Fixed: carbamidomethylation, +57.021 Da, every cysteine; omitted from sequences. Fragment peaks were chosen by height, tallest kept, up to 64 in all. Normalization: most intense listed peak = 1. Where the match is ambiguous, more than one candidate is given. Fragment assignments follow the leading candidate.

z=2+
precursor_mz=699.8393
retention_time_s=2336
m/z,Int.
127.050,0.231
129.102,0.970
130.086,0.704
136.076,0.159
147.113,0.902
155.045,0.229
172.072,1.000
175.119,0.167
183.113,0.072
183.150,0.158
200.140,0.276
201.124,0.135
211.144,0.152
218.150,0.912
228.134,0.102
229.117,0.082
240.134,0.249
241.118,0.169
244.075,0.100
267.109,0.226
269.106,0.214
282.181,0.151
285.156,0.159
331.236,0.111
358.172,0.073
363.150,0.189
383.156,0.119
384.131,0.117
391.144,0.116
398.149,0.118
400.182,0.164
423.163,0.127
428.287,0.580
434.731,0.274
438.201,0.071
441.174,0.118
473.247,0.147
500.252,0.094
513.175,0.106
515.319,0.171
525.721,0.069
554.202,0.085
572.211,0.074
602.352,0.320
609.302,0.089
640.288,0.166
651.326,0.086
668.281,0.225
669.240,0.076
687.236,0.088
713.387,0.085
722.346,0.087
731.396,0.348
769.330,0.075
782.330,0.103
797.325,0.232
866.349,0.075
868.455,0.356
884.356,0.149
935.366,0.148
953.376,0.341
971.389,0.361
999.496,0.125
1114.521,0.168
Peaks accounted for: 147.113 [y1 +K]; 218.150 [y2 +A]; 331.236 [y3 +L]; 428.287 [y4 +P]; 515.319 [y5 +S]; 602.352 [y6 +S]; 731.396 [y7 +E]; 868.455 [y8 +H]; 434.731 [y8++]; 999.496 [y9 +M]; 500.252 [y9++]; 1114.521 [y10 +D]; 172.072 [b2 +GN]; 285.156 [b3 +L]; 400.182 [b4 +D]; 668.281 [b6 +MH]; 797.325 [b7 +E]; 884.356 [b8 +S]; 971.389 [b9 +S]; 129.102 [y1-H2O]; 130.086 [y1-NH3]; 200.140 [y2-H2O]; 201.124 [y2-NH3]; 713.387 [y7-H2O]; 155.045 [b2-NH3]; 383.156 [b4-NH3]; 866.349 [b8-H2O]; 953.376 [b9-H2O]; 525.721 [b10-H2O++]; 640.288 [a6]; 769.330 [a7]; 183.150 [internal PL-CO]; 211.144 [internal PL]; 228.134 [internal NL]; 229.117 [internal LD]; 267.109 [internal HE]; 269.106 [internal MH]; 282.181 [internal PLA]; 384.131 [internal DMH]; 398.149 [internal MHE]; 441.174 [internal HESS]; 513.175 [internal DMHE]
Plausible peptides:
1. GNLDMHESSPLAK (99%)
Modified residues: none
Molecular formula: C58H95N17O21S
Error: +2.2 ppm
Matched intensity: 81%
Backbone bonds with an ion: 11 of 12
From protein: Surface antigen, putative (TDE_2735, Q73J41)
Taxon: Treponema denticola
Observed mass: 1397.664 Da

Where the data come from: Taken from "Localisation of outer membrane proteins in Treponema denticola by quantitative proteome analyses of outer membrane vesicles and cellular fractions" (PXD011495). The sample was sourced from Treponema denticola ATCC 35405. Sample details: strain: ATCC 35405. Proteins were digested with trypsin. Spectra were recorded on Q Exactive using HCD fragmentation.